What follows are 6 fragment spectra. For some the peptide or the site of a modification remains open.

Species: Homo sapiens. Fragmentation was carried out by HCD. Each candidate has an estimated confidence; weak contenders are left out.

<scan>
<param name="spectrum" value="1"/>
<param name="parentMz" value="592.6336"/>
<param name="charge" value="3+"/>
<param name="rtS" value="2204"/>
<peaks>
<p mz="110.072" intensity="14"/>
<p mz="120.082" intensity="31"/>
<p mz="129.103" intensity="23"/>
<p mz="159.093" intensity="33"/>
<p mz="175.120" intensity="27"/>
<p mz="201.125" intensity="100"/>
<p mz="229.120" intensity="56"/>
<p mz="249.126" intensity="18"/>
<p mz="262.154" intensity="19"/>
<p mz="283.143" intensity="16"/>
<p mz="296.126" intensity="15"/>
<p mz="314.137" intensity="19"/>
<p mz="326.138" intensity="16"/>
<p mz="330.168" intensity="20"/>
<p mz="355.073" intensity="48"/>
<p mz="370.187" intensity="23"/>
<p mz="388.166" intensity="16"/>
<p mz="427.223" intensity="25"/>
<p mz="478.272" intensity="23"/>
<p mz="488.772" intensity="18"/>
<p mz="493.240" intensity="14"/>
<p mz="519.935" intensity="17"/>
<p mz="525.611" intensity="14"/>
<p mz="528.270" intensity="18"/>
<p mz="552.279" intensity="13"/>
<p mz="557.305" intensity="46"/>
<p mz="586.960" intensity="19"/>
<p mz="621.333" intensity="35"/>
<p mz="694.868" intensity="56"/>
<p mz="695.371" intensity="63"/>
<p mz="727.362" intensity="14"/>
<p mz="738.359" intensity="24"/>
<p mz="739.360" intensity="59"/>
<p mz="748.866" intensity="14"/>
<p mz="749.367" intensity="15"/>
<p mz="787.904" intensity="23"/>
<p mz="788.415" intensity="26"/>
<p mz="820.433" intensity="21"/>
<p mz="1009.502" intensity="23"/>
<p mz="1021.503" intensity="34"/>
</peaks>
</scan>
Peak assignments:
ion	m/z
imm H	110.072
imm F	120.082
imm W	159.093
y1	175.120
b3	388.166
y9(2+)	488.772
y13(3+)	525.611
y5-17	552.279
y10(2+)	557.305
precursor-17(3+)	586.960
y11(2+)	621.333
y12(2+)	694.868
y12(2+) M+1	695.371
y13(2+)	787.904
y8	820.433
Call: NSWFQHRPPGAPPER (prob. 99%)

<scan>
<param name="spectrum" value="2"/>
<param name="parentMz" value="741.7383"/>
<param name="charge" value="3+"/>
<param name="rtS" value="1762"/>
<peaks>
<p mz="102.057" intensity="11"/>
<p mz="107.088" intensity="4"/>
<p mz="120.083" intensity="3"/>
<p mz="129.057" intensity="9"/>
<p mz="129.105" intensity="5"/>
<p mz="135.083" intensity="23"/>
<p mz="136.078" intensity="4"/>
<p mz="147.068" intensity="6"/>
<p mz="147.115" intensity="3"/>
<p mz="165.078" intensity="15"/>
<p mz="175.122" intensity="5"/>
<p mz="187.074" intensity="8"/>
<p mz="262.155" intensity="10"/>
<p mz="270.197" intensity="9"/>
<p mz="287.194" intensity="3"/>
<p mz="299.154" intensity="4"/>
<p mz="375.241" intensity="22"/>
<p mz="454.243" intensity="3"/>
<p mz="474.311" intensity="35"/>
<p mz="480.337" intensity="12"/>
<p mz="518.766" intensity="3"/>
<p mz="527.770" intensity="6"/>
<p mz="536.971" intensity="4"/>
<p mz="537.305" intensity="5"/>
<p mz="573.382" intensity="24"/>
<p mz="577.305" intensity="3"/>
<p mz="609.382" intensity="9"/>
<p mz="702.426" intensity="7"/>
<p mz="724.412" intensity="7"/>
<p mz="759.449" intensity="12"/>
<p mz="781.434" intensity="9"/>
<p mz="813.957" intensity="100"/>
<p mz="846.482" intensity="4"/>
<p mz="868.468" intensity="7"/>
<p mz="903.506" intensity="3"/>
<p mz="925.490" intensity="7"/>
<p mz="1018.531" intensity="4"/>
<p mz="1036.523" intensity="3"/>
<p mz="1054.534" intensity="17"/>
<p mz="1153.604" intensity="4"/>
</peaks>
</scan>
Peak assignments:
ion	m/z
imm E	102.057
y1	175.122
int. GE	187.074
y2	262.155
int. RI	270.197
y5(2+)	287.194
y3	375.241
y4	474.311
int. RIPI	480.337
y5	573.382
y6	702.426
y7	759.449
y15(2+)	813.957
y8	846.482
y9	903.506
y10	1018.531
Call: [Acetyl]-PESLKRIPIEDGSGEVVLSR (prob. 99%)

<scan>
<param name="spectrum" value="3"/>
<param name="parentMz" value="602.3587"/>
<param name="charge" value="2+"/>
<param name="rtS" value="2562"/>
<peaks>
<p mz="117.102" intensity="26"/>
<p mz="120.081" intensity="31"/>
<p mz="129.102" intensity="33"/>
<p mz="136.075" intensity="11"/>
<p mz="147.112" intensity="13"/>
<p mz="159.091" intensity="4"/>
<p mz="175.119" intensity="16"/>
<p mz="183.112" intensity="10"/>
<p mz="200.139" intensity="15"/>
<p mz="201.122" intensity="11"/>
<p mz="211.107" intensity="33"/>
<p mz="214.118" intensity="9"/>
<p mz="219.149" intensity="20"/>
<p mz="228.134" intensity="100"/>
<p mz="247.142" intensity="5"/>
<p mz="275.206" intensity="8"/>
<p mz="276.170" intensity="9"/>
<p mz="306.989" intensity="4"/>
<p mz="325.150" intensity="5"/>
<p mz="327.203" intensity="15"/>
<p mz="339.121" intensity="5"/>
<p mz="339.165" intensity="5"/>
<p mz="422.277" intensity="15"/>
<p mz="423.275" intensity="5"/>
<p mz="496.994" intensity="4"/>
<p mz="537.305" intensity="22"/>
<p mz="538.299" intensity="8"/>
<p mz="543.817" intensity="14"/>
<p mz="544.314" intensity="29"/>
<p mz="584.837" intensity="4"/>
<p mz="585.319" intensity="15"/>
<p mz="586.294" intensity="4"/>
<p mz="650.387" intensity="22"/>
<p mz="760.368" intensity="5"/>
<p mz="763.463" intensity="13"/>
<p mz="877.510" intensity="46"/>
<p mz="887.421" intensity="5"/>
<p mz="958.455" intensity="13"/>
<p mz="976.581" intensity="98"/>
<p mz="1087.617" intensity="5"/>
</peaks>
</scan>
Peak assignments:
ion	m/z
imm F	120.081
y1-18	129.102
y1	147.112
a2	200.139
b2-17	211.107
int. VN	214.118
b2	228.134
y2	275.206
int. FK	276.170
b3	327.203
y3	422.277
y4	537.305
y9-18(2+)	543.817
y9-17(2+)	544.314
y5	650.387
y6	763.463
y7	877.510
y8	976.581
y9-17	1087.617
Call: VQVNLIDFKK (prob. 99%)

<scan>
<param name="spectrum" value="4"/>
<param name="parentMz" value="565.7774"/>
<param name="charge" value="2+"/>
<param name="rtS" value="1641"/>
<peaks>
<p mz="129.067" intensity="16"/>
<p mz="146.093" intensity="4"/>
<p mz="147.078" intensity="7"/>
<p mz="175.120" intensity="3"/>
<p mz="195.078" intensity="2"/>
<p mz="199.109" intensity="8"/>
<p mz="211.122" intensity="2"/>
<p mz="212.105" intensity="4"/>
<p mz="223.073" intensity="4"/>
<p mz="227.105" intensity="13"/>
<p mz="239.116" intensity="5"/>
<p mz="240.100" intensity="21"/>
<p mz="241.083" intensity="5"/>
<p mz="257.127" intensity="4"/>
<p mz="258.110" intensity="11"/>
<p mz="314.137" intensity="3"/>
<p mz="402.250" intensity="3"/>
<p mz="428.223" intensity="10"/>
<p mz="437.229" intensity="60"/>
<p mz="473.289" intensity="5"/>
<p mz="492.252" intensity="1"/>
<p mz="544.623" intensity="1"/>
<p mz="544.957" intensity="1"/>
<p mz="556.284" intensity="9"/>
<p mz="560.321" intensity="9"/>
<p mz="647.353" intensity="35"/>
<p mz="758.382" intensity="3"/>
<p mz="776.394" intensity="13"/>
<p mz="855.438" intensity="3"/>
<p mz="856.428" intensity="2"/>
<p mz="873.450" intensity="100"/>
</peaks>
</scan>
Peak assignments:
ion	m/z
y1	175.120
int. Q[Deamidated]P-28	199.109
int. Q[Deamidated]P	227.105
b2-18	240.100
b2-17	241.083
b2	258.110
int. PES	314.137
y3	402.250
y8-18(2+)	428.223
y8(2+)	437.229
y4	473.289
y5	560.321
y6	647.353
y7-18	758.382
y7	776.394
y8-18	855.438
y8-17	856.428
y8	873.450
Call: QQ[Deamidated]PESSANIR (prob. 55%); or Q[Deamidated]QPESSANIR (prob. 40%)

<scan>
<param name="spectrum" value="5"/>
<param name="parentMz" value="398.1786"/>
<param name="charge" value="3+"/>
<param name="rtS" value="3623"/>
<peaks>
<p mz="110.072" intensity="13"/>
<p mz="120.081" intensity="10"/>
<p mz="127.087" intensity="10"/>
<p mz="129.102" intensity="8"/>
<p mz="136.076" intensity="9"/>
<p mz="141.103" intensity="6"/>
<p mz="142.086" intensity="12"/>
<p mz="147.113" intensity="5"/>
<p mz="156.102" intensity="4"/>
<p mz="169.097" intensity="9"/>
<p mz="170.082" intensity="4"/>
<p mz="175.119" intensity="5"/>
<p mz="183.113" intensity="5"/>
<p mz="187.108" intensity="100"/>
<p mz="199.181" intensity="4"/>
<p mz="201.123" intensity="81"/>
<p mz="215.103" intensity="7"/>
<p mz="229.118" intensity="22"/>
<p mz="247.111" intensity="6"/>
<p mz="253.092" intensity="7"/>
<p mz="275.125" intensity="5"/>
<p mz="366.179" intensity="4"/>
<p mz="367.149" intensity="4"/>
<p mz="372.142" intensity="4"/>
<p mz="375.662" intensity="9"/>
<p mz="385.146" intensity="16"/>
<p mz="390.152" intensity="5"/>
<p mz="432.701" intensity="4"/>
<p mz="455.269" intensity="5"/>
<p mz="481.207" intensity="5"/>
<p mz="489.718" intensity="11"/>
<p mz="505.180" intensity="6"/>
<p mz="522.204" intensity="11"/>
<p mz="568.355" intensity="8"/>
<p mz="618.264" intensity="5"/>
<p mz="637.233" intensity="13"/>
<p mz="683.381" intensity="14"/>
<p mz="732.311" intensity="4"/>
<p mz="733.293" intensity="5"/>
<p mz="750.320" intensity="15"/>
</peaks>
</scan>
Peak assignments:
ion	m/z
imm H	110.072
a2	187.108
int. DI-28	201.123
b2	215.103
int. DI	229.118
y4-17(2+)	253.092
int. HH	275.125
int. IDH	366.179
y6-17(2+)	367.149
y6(2+)	375.662
y3	385.146
int. DHH	390.152
y8-17(2+)	481.207
y8(2+)	489.718
y4-17	505.180
y4	522.204
y5	637.233
y6-18	732.311
y6-17	733.293
y6	750.320
Call: DVDIIDHHDN (prob. 99%)

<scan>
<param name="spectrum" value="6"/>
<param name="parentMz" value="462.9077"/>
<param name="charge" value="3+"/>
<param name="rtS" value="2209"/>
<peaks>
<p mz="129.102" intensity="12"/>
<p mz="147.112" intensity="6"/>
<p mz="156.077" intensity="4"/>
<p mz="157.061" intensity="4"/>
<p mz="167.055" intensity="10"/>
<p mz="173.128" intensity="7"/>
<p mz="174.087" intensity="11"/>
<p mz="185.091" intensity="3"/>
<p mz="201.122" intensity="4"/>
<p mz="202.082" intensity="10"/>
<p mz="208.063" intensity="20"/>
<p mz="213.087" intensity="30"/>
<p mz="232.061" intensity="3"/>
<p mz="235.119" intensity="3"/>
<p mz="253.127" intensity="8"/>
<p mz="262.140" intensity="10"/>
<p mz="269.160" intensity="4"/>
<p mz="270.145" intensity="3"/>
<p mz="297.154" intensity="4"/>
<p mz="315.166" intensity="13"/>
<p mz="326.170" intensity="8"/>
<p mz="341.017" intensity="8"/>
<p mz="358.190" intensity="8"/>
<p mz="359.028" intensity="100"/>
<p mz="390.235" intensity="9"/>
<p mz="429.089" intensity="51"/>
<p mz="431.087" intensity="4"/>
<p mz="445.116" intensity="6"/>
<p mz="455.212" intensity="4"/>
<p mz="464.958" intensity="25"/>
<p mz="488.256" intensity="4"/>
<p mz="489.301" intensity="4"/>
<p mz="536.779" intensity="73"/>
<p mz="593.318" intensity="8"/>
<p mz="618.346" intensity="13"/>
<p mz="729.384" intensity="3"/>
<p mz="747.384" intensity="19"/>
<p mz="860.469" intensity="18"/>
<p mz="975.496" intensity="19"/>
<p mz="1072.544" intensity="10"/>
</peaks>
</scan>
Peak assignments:
ion	m/z
y1-18	129.102
y1	147.112
int. SL-28	173.128
a2	174.087
int. PD-28	185.091
int. SL	201.122
b2	202.082
int. PD	213.087
y2	262.140
b3-18	297.154
b3	315.166
int. LPD	326.170
y9(3+)	358.190
y3	390.235
int. PDIE	455.212
y8(2+)	488.256
y4	489.301
y9(2+)	536.779
y10(2+)	593.318
y5	618.346
y6-18	729.384
y6	747.384
y7	860.469
y8	975.496
y9	1072.544
Call: NSLPDIEEVKDK (prob. 99%)